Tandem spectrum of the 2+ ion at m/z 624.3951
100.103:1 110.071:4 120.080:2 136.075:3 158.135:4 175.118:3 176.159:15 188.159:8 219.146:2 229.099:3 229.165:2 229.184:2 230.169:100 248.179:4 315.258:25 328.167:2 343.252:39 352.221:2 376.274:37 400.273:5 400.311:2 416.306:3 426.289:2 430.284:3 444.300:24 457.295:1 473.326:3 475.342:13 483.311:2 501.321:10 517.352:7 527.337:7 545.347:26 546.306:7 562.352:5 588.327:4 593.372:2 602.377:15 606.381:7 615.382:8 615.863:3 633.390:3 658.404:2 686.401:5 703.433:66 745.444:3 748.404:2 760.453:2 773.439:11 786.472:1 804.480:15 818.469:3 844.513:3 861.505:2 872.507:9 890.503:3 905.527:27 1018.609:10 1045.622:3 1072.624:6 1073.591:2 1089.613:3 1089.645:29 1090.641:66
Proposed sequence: (tmt)-LTTPMVK(tmt), 0.99
Modifications: a TMT 6/10/11-plex tag on the N-terminus and a TMT 6/10/11-plex tag on K7
Molecular formula: C51[13C]8H104N10[15N]2O14S
Theoretical neutral mass: 1246.7725 Da
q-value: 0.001
From protein: NADH-ubiquinone oxidoreductase 75 kDa subunit, mitochondrial (NEMVEDRAFT_v1g226219, A7RI03)
Location: 310-316
Measured neutral mass: 1246.776 Da
Stretches of unproven order: none
Fragment ions:
| m/z | ion |
|---|---|
| 229.10 | int. PM |
| 230.17 | whole tag |
| 315.26 | a1 |
| 328.17 | int. PMV |
| 343.25 | b1 |
| 352.22 | y4^2+ |
| 376.27 | y1 |
| 416.31 | a2 |
| 426.29 | b2-H2O |
| 444.30 | b2 |
| 475.34 | y2 |
| 517.35 | a3 |
| 527.34 | b3-H2O |
| 545.35 | b3 |
| 606.38 | y3 |
| 615.38 | precursor-H2O^2+ |
| 686.40 | y4-NH3 |
| 703.43 | y4 |
| 745.44 | a5 |
| 773.44 | b5 |
| 786.47 | y5-H2O |
| 804.48 | y5 |
| 844.51 | a6 |
| 872.51 | b6 |
| 905.53 | y6 |

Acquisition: Sample source (organism): Nematostella vectensis. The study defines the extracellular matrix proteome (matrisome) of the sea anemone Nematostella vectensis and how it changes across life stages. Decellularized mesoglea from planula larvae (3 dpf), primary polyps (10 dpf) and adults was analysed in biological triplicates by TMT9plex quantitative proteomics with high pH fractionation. Sample conditions: material: decellularized mesoglea (extracellular matrix). The enzyme used for digestion was trypsin. Acquisition was done on Q Exactive.